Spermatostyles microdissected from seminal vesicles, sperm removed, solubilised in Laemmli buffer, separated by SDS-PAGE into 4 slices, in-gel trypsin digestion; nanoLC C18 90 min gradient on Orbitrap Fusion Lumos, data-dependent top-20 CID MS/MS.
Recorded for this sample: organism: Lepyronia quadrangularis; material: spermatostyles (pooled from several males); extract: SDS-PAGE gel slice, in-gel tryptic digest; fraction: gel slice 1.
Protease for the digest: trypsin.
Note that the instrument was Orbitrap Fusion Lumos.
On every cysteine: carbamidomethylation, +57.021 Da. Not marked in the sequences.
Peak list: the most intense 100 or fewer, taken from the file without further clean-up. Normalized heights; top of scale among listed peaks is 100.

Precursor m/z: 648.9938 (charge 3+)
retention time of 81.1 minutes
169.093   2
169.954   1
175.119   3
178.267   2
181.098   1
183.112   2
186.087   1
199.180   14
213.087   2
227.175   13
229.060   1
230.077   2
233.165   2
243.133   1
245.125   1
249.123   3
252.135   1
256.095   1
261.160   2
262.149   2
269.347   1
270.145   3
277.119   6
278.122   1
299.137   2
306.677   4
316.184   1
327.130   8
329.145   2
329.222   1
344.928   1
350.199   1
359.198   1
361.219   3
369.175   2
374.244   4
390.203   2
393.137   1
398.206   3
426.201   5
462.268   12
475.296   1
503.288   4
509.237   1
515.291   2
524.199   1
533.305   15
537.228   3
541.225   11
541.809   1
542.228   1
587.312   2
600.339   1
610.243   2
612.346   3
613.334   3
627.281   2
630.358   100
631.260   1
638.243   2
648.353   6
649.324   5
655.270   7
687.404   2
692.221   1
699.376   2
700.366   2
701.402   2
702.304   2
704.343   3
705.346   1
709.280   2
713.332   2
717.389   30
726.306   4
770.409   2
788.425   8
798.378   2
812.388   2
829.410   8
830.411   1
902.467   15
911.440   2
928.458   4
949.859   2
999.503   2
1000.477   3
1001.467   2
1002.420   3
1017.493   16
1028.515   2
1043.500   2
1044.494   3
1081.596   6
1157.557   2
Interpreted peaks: none
Peptide call: not identified
Precursor neutral mass: 1943.960 Da